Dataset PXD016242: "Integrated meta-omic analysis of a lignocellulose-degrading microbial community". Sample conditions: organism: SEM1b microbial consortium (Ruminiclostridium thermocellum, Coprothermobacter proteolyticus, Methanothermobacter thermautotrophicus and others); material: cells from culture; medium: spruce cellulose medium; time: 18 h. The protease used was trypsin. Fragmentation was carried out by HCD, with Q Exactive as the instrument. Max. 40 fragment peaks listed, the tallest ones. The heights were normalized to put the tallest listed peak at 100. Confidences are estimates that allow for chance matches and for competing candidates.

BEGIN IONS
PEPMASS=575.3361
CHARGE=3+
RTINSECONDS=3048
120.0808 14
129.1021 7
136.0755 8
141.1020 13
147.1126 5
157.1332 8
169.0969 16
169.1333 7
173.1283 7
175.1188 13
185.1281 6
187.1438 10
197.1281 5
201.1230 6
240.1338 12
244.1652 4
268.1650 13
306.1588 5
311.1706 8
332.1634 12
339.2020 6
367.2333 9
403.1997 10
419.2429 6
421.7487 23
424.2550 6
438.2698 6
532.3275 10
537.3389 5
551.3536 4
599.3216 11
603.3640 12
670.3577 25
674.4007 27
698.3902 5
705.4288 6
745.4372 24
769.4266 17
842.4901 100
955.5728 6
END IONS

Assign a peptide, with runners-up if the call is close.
{"ALM(ox)APVAVLPAAALLMR": "99%"}

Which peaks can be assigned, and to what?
{"AP-CO internal": 141.1020, "a2": 157.1332, "AP internal": 169.0969, "PV-CO internal": 169.1333, "y1": 175.1188, "b2": 185.1281, "PV internal": 197.1281, "PAA internal": 240.1338, "b3-CH4SO": 268.1650, "y2": 306.1588, "PAAA internal": 311.1706, "b3": 332.1634, "b4-CH4SO": 339.2020, "PVAV internal": 367.2333, "b4": 403.1997, "y3": 419.2429, "y8 2+": 421.7487, "PAAAL internal": 424.2550, "y4": 532.3275, "PAAALL internal": 537.3389, "b6": 599.3216, "y5": 603.3640, "b7": 670.3577, "y6": 674.4007, "b8-CH4SO": 705.4288, "y7": 745.4372, "b8": 769.4266, "y8": 842.4901, "y9": 955.5728}